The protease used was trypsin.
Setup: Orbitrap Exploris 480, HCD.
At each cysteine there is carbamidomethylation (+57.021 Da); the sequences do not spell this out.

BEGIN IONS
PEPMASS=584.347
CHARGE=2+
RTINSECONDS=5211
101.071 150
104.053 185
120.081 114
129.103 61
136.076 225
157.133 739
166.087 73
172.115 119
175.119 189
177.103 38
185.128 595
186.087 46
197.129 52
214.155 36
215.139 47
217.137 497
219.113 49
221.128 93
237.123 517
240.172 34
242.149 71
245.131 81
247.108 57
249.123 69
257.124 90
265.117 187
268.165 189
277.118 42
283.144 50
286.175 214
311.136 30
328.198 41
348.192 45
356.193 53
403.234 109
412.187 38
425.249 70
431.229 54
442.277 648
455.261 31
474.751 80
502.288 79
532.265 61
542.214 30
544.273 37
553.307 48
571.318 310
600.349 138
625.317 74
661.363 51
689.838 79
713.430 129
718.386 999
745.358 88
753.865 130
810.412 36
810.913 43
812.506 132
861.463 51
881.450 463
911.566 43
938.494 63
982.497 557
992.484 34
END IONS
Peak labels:
  175.119 y1
  186.087 b3
  257.124 b4
  328.198 a5
  356.193 b5
  455.261 b6
  600.349 y6
  713.430 y7
  812.506 y8
  911.566 y9
Candidate: GGAAVVLGALSPR
Match probability: 0.90
Elemental formula: C51H90N16O15 | Explained intensity: 9% | Bond coverage: 6 of 12 | Measured neutral mass: 1166.679 Da | Order taken from the database: G1-A3, G8-P12
Probably co-isolated: ALTYFEPGLR [z=2] - b2 185.128, b3 286.175, y4 442.277, y5 571.318, y6 718.386, y7 881.450, y8 982.497